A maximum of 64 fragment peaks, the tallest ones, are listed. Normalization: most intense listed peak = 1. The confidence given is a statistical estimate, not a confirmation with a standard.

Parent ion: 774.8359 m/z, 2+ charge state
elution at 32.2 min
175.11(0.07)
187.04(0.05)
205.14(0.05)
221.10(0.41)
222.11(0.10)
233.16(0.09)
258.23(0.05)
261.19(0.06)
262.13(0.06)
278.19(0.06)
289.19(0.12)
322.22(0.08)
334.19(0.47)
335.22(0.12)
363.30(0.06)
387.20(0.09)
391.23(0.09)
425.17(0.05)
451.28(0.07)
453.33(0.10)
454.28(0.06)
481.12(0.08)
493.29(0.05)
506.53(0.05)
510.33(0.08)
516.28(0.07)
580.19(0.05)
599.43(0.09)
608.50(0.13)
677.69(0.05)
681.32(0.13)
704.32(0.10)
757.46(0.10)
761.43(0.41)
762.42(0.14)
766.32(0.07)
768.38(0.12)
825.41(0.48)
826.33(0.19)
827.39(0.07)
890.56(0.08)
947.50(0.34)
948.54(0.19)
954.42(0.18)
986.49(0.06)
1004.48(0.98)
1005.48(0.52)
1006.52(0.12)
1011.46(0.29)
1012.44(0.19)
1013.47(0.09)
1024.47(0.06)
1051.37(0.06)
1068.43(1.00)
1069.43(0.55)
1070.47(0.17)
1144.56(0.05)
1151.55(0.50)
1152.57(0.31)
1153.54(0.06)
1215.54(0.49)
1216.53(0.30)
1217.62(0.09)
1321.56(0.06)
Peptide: YGLFGGEGSTEEM(ox)R
Confidence: firm
Calculated mass: 1547.6562 Da
Precursor error: +0.7 ppm
Measured neutral mass: 1547.657 Da
Matched peaks: y1 = 175.11; y2 = 322.22; y3 = 451.28; y4 = 580.19; y5 = 681.32; y6 = 768.38; y7 = 825.41; y8 = 954.42; y9 = 1011.46; y9(2+) = 506.53; y10 = 1068.43; y11 = 1215.54; y11(2+) = 608.50; b2 = 221.10; b3 = 334.19; y10-NH3 = 1051.37; y11-H2O(2+) = 599.43; a4 = 453.33; a5 = 510.33; y7 iso1 = 826.33; y9 iso1 = 1012.44; y10 iso1 = 1069.43; y11 iso1 = 1216.53

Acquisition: The sample: organism: enrichment culture (Acetobacterium wieringae and Comamonas sp.); material: cells; medium: H2/bicarbonate minimal medium; treatment: isoprene; time: 10 days. The digesting enzyme was trypsin. Note that the data were acquired on Orbitrap Fusion Lumos with HCD fragmentation. The fragment scans are low resolution (about ±0.5 m/z).